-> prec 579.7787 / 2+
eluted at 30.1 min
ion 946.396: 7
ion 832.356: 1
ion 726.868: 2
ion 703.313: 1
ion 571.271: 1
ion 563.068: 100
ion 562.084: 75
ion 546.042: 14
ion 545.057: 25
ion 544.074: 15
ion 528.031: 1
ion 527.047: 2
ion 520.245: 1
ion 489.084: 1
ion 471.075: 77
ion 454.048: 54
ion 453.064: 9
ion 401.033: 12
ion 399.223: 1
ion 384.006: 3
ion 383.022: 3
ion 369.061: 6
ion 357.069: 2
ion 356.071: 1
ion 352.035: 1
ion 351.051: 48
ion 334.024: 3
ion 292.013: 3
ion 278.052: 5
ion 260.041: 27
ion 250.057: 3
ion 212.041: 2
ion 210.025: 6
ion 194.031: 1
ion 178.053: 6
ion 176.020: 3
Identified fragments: 571.271: precursor-NH3++, 703.313: y5, 832.356: y6, 946.396: y7
Assignment: VLNEFYDMK
Est. probability: 90%
Modifications: none
Chemical formula: C53H79N11O16S
Theoretical neutral mass: 1157.5427 Da
Mass error: +0.1 ppm
Share of listed intensity explained: 2%
Cleavages seen: 3 of 8
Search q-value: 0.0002
Measured neutral mass: 1157.543 Da
Residues the ladder does not order: V1-L2, F5-K9

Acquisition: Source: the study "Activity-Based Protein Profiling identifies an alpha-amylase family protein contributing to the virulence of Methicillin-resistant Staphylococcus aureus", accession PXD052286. Sampled organism(s): Staphylococcus aureus. The sample: strain: USA300 JE2; material: cells; medium: tryptic soy agar with 100 mM MgCl2; time: 24 h growth; extract: streptavidin enrichment of probe-labelled proteins. Digestion protease: trypsin. Tandem mass spectra were obtained on LTQ Orbitrap by means of CID fragmentation.